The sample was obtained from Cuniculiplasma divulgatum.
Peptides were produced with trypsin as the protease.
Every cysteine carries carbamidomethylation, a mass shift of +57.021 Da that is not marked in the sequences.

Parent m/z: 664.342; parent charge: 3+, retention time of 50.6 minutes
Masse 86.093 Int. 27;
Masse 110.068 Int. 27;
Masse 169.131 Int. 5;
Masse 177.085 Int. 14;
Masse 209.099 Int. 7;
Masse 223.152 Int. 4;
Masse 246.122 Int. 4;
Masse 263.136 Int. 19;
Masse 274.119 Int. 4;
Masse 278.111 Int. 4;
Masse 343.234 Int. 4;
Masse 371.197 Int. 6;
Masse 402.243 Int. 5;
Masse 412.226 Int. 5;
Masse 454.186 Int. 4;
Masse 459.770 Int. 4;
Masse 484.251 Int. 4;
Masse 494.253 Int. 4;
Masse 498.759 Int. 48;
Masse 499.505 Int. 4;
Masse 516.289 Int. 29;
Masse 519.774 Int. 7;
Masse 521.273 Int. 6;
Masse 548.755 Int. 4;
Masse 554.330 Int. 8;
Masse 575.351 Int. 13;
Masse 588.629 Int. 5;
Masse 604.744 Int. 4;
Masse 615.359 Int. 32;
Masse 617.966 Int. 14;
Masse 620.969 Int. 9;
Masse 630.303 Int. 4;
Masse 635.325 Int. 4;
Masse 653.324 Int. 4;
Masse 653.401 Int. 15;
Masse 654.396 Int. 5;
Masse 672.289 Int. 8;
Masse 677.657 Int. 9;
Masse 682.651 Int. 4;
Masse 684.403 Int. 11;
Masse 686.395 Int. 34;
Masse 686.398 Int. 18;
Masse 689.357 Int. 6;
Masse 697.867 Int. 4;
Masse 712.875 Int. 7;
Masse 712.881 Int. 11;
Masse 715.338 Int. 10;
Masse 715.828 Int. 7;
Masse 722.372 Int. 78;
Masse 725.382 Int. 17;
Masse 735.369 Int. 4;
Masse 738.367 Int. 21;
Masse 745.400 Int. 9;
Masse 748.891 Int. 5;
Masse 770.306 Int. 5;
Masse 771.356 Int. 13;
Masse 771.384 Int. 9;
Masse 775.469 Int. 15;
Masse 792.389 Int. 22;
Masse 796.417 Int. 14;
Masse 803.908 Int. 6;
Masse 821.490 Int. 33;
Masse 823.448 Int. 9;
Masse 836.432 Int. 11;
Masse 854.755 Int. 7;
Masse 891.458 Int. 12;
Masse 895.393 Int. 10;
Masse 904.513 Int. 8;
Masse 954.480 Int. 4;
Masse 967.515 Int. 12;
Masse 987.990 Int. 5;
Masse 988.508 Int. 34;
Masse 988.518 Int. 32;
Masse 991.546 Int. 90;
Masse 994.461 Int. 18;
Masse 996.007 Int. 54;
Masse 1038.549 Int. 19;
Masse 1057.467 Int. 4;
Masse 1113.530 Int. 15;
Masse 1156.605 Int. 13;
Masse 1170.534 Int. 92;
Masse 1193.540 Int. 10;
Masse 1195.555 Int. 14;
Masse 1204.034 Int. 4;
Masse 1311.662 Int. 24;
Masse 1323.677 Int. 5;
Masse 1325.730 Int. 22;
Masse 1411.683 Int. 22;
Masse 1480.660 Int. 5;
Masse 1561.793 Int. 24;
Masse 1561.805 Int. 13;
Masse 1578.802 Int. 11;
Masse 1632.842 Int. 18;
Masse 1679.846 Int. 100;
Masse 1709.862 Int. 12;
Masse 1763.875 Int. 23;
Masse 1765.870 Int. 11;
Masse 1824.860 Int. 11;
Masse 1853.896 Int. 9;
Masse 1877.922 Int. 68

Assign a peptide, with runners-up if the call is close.
INMAHLCIAGSHAVNGVAR (very strong, 99%)

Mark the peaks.
402.243 y_4 | 516.289 y_5 | 615.359 y_6 | 686.395 y_7 | 823.448 y_8 | 412.226 y_8^2 | 967.515 y_10 | 484.251 y_10^2 | 1038.549 y_11 | 519.774 y_11^2 | 1311.662 y_13 | 712.875 y_14^2 | 1561.805 y_15 | 1632.842 y_16 | 1763.875 y_17 | 588.629 y_17^3 | 1877.922 y_18 | 653.324 b_12^2 | 738.367 b_14^2 | 996.007 prec^2 | 454.186 int(NMAH)